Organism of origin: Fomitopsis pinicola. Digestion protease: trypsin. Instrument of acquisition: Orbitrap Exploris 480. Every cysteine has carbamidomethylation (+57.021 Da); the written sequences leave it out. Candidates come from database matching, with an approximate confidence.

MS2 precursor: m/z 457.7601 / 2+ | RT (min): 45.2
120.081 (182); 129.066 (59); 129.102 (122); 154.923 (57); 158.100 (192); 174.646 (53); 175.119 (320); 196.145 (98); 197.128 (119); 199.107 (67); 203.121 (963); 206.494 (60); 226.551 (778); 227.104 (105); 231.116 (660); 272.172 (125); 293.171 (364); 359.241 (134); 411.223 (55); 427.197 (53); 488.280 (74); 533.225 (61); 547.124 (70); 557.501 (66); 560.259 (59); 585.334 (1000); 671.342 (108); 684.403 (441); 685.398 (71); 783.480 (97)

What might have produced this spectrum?
* MVVPEALR: 0.99

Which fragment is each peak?
175.12 y1
359.24 y3
488.28 y4
585.33 y5
293.17 y5++
684.40 y6
783.48 y7
231.12 b2
203.12 a2
197.13 int(VP)
199.11 int(PE-CO)
227.10 int(PE)
411.22 int(PEAL)

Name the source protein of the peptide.
60S ribosomal protein L13a (DAEQUDRAFT_743408, A0A165T0L6, Daedalea quercina), residues 121 to 128 (shared; other genes: 1).

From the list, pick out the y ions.
y1, y3, y4, y5, y6 and y7.

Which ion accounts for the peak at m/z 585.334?
m/z 585.334 is labelled y5, which refers to the last 5 residues (PEALR), charge 1+.